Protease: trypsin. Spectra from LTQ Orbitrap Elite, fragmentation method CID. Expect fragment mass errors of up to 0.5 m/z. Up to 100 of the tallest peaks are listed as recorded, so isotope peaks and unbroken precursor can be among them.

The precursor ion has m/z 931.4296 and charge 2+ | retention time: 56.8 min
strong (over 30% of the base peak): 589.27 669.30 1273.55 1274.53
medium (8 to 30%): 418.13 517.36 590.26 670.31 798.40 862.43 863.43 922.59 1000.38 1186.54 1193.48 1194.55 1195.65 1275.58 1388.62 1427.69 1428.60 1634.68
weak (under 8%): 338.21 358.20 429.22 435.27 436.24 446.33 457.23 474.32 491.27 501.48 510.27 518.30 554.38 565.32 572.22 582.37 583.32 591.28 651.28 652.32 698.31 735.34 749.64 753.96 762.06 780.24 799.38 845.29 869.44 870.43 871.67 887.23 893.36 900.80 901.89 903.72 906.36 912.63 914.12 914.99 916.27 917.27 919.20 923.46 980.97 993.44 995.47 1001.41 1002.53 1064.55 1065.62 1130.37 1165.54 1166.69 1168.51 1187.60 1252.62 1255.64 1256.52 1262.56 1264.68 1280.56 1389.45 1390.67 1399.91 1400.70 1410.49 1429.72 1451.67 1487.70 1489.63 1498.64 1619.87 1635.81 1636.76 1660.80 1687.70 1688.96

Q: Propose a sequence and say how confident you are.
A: ARFVDSGEMAESFPYR (confidence 99%)

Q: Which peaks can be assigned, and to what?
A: y2 338.21, b3-NH3 358.20, y3-NH3 418.13, y3 435.27, y3 iso1 436.24, a4 446.33, b4-NH3 457.23, b4 474.32, b5-NH3 572.22, y4 582.37, b5 589.27, b5 iso1 590.26, y5-H2O 651.28, y5 669.30, y5 iso1 670.31, y6 798.40, y6 iso1 799.38, b8-NH3 845.29, b8 862.43, b8 iso1 863.43, y7 869.44, y7 iso1 870.43, p-H2O^2+ 922.59, b9 993.44, y8 1000.38, y8 iso1 1001.41, b10 1064.55, b10 iso1 1065.62, a11 1165.54, y10-H2O 1168.51, y10 1186.54, y10 iso1 1187.60, b11 1193.48, b11 iso1 1194.55, a12 1252.62, y11-H2O 1255.64, b12-H2O 1262.56, y11 1273.55, y11 iso1 1274.53, b12 1280.56, y12 1388.62, y12 iso1 1389.45, b13 1427.69, b13 iso1 1428.60, y13 1487.70, y14 1634.68, y14 iso1 1635.81, b15 1687.70

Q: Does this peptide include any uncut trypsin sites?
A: Yes: after R2 (1 in all).

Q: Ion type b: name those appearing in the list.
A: b4, b5, b8, b9, b10, b11, b12, b13 and b15.

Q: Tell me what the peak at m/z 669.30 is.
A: The annotation at m/z 669.30 is y5, which stands for the last 5 residues (SFPYR), charge 1+.

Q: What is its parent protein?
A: Histone acetyltransferase p300 (EP300, Q09472), residues 1341 to 1356.